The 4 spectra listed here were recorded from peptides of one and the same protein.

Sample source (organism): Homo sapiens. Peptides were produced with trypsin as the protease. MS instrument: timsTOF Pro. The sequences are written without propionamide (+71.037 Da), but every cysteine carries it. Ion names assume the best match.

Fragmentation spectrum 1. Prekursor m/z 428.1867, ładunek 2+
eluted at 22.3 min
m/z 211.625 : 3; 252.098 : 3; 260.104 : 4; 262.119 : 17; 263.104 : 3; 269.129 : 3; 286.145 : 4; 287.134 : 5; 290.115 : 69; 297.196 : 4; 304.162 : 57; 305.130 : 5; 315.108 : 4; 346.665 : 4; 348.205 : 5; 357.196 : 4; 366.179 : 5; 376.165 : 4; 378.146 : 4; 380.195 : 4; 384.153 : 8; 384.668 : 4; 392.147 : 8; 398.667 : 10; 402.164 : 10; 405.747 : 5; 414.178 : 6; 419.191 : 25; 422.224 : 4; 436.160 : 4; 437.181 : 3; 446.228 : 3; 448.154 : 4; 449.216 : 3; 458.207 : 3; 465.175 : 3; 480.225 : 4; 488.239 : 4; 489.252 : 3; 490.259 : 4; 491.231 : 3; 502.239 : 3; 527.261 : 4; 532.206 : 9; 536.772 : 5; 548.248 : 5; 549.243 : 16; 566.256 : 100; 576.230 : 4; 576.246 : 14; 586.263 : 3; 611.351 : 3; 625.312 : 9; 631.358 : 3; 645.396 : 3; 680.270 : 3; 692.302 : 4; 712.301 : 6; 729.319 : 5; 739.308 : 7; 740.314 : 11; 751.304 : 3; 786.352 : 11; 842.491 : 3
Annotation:
m/z 304.162: y2 +ER
m/z 419.191: y3 +D
m/z 566.256: y4 +F
m/z 729.319: y5 +Y
m/z 786.352: y6 +G
m/z 290.115: b3 +S(-18.01)GY
m/z 437.181: b4 +F
m/z 287.134: y2-NH3
m/z 402.164: y3-NH3
m/z 548.248: y4-H2O
m/z 712.301: y5-NH3
m/z 384.668: y6-H2O 2+
m/z 262.119: a3
m/z 263.104: int. FD
m/z 392.147: int. FDE
Likeliest peptide: S(-18.01)GYFDER (0.85)

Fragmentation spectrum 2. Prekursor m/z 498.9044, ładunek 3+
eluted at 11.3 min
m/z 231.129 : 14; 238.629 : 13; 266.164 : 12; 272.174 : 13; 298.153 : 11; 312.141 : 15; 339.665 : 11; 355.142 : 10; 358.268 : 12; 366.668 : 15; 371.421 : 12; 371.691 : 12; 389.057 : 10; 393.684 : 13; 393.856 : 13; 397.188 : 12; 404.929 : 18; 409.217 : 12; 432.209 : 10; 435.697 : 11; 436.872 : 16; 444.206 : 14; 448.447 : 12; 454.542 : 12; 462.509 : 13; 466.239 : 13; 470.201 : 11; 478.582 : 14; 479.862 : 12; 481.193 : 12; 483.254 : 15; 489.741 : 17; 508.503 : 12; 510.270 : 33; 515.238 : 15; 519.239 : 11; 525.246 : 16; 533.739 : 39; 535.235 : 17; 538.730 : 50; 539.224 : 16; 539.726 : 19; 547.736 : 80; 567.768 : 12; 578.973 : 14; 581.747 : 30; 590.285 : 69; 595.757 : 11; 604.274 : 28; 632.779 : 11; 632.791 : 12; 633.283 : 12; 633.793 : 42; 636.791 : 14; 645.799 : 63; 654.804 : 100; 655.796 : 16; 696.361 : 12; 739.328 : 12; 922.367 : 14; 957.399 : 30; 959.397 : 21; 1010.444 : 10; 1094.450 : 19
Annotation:
m/z 696.361: y7
m/z 266.164: b2 +KH
m/z 435.697: b7 2+
m/z 957.399: b8 +S
m/z 1094.450: b9 +H
m/z 547.736: b9 2+
m/z 604.274: b10 2+ +L
m/z 654.804: b11 2+ +T
m/z 470.201: b8-H2O 2+
m/z 538.730: b9-H2O 2+
m/z 539.224: b9-NH3 2+
m/z 595.757: b10-NH3 2+
m/z 645.799: b11-H2O 2+
m/z 409.217: int. ASHL
m/z 539.726: b9-NH3 2+ isotope
Likeliest peptide: KHNNCMASHLTPA (0.98)

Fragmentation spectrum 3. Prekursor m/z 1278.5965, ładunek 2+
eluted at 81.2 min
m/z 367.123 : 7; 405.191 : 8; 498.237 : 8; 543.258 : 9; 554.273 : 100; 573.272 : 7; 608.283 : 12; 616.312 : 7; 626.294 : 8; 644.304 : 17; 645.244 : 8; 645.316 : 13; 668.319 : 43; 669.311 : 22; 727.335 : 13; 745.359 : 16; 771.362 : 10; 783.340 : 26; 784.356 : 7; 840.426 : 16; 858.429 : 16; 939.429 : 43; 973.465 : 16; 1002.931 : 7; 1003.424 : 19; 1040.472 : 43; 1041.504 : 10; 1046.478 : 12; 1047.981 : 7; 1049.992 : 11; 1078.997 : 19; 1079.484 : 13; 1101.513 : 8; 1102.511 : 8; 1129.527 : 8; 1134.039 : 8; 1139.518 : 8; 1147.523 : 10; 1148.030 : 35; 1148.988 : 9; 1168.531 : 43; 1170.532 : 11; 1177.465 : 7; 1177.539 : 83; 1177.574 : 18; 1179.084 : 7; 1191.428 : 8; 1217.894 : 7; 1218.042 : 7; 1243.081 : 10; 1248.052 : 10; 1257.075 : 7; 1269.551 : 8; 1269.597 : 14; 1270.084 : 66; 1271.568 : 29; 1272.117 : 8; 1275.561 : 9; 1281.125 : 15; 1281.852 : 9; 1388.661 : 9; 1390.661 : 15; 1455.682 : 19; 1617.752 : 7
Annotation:
m/z 554.273: y5
m/z 668.319: y6 +N
m/z 783.340: y7 +D
m/z 939.429: y9 +GV
m/z 1040.472: y10 +T
m/z 1168.531: y11 +Q
m/z 1455.682: y13 +CI
m/z 1049.992: y18 2+
m/z 1177.539: y21 2+ +PTG
m/z 644.304: b6
m/z 745.359: b7 +T
m/z 858.429: b8 +L
m/z 973.465: b9 +D
m/z 1101.513: b10 +Q
m/z 1275.561: b11 +C
m/z 1388.661: b12 +I
m/z 1617.752: b14 +QT
m/z 1147.523: b21 2+
m/z 626.294: b6-H2O
m/z 727.335: b7-H2O
m/z 840.426: b8-H2O
m/z 1269.597: p-H2O 2+
m/z 1270.084: p-NH3 2+
m/z 543.258: int. PTGWT
m/z 1102.511: b10 isotope
Likeliest peptide: TTPTGWTLDQCIQTGVDNPGHPF (0.99)

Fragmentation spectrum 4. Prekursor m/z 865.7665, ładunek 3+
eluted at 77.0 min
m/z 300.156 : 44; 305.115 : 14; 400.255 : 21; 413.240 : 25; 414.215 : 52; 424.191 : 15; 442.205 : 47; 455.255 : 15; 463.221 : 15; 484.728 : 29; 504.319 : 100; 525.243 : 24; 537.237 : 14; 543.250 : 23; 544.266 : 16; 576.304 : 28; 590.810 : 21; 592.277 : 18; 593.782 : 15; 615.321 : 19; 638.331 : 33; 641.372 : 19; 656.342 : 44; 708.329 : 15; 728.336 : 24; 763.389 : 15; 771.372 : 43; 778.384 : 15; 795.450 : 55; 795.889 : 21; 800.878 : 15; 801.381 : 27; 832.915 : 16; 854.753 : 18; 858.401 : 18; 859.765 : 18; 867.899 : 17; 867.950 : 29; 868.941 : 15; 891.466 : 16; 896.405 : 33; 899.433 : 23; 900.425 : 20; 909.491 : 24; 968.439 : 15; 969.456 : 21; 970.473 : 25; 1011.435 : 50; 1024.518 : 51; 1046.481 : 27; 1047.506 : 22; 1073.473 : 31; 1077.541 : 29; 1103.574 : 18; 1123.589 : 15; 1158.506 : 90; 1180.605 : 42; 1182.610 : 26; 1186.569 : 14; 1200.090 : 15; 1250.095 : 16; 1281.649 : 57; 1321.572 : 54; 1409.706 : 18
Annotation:
m/z 504.319: y4
m/z 641.372: y5 +H
m/z 795.450: y7 +PG
m/z 909.491: y8 +N
m/z 455.255: y8 2+
m/z 1024.518: y9 +D
m/z 1123.589: y10 +V
m/z 1180.605: y11 +G
m/z 590.810: y11 2+
m/z 1281.649: y12 +T
m/z 1409.706: y13 +Q
m/z 970.473: y17 2+
m/z 1077.541: y19 2+ +TL
m/z 442.205: b4
m/z 543.250: b5 +T
m/z 656.342: b6 +L
m/z 771.372: b7 +D
m/z 899.433: b8 +Q
m/z 1073.473: b9 +C
m/z 1186.569: b10 +I
m/z 1046.481: b19 2+
m/z 424.191: b4-H2O
m/z 525.243: b5-H2O
m/z 638.331: b6-H2O
m/z 414.215: a4
m/z 859.765: p-H2O 3+
Likeliest peptide: PTGWTLDQCIQTGVDNPGHPFIK (0.99)

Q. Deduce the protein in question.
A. Creatine kinase U-type, mitochondrial (CKMT1A, P12532).

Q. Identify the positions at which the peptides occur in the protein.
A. KHNNCMASHLTPA (58-70), TTPTGWTLDQCIQTGVDNPGHPF (79-101), PTGWTLDQCIQTGVDNPGHPFIK (81-103), SGYFDER (151-157).

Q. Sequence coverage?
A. They account for 45 of the protein's 417 residues (11%).